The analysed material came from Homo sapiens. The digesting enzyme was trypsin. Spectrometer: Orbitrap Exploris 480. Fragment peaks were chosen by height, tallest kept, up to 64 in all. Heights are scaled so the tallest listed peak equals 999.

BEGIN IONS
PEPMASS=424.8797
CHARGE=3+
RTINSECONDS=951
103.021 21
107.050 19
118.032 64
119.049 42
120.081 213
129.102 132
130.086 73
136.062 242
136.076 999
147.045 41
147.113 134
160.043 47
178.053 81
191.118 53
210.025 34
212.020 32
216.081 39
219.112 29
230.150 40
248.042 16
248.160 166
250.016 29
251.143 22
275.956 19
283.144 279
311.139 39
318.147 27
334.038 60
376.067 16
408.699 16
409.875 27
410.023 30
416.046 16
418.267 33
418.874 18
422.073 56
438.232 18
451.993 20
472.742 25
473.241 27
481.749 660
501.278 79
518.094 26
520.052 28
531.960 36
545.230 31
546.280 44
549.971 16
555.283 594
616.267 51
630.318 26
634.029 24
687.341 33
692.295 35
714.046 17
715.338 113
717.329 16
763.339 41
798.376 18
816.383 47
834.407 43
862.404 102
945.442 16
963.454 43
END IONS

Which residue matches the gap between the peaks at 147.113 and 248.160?
Observed difference: 101.047. Matching residue: threonine (T). Residue mass: 101.048.

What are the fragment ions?
136.076 Y immonium
481.749 y9^2+
555.283 y10^2+
283.144 a2
120.081 F immonium
248.160 y2
147.113 y1
129.102 y1-H2O
130.086 y1-NH3
546.280 y10-H2O^2+
230.150 y2-H2O
311.139 b2
418.267 y4
473.241 y9-H2O^2+ iso1
472.742 y9-H2O^2+
438.232 y8^2+
418.874 prec-H2O^3+

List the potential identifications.
YFSERGDAVTK
Confidence in the match: near certain, 99%

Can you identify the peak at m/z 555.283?
m/z 555.283 = y10^2+; the last 10 residues (FSERGDAVTK), charge 2+.